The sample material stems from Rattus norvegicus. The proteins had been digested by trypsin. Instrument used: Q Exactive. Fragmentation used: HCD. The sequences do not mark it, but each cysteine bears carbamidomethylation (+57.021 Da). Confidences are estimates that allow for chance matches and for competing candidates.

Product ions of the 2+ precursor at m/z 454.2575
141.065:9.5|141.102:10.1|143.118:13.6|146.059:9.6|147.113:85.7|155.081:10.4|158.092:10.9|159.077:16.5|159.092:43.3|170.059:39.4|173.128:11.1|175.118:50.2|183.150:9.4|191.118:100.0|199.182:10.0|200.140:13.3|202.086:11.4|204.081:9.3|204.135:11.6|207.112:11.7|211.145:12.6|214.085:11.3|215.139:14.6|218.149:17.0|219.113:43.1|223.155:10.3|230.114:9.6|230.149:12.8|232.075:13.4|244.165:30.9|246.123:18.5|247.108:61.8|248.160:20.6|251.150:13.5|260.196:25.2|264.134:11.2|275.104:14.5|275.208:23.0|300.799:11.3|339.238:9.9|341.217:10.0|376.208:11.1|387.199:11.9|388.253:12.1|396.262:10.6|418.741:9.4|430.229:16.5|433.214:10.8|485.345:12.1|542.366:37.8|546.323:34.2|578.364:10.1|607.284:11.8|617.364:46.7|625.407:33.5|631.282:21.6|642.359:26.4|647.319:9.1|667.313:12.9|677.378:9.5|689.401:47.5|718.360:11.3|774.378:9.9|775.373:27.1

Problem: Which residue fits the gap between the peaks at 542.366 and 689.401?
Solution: They sit 147.035 apart, and that matches methionine (M) with oxidation (residue mass 147.035).

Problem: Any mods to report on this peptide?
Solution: Yes. Modification entry: oxidation on M3.

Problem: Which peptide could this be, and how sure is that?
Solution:
1) AFM(+15.99)GPLKK 99%

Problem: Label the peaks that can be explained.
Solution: 147.11 y1 | 275.21 y2 | 485.35 y4 | 542.37 y5 | 689.40 y6 | 418.74 y7++ | 219.11 b2 | 625.41 y6-CH4SO | 191.12 a2 | 339.24 int. PLK | 396.26 int. GPLK

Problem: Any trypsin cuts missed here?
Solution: n = 1; after K7.

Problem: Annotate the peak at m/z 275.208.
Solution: Identity of m/z 275.208: y2 - the last 2 residues (KK), charge 1+.

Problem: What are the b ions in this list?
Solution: b2.

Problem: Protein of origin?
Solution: Large ribosomal subunit protein uL3 (Rpl3, P21531), residues 387 to 394.